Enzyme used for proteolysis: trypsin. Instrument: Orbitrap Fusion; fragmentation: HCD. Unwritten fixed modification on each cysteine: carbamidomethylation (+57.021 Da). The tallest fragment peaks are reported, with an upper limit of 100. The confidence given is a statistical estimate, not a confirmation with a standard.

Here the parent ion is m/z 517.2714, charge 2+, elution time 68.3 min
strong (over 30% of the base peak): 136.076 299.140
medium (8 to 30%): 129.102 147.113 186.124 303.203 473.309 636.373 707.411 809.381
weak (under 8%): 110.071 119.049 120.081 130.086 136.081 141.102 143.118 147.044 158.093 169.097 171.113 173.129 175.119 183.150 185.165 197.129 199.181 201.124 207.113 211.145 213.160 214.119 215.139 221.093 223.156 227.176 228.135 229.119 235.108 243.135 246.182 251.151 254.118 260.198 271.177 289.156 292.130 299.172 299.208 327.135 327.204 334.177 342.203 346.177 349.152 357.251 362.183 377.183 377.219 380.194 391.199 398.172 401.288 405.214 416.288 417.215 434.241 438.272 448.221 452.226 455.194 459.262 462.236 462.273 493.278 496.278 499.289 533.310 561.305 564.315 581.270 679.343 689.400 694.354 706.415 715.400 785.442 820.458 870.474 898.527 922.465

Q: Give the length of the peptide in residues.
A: It contains 9 residues.

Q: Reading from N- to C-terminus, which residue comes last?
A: K, lysine.

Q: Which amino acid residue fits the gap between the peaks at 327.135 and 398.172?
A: The gap amounts to 71.037; the matching residue is alanine (A) at residue mass 71.037.

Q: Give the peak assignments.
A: 147.113 = y1; 246.182 = y2; 303.203 = y3; 416.288 = y4; 473.309 = y5; 636.373 = y6; 707.411 = y7; 870.474 = y8; 327.135 = b2; 398.172 = b3; 129.102 = y1-H2O; 130.086 = y1-NH3; 299.140 = a2; 143.118 = internal-GI-CO; 171.113 = internal-GI; 207.113 = internal-YA-CO; 221.093 = internal-YG; 228.135 = internal-GIG; 235.108 = internal-YA; 292.130 = internal-AYG; 327.204 = internal-GIGV; 334.177 = internal-YGI; 391.199 = internal-YGIG; 405.214 = internal-AYGI; 455.194 = internal-YAYG; 136.076 = immonium Y

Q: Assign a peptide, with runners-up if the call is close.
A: YYAYGIGVK (prob. 99%)

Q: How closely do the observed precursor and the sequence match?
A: That is an error of +0.2 ppm, since the calculated m/z is 517.2713.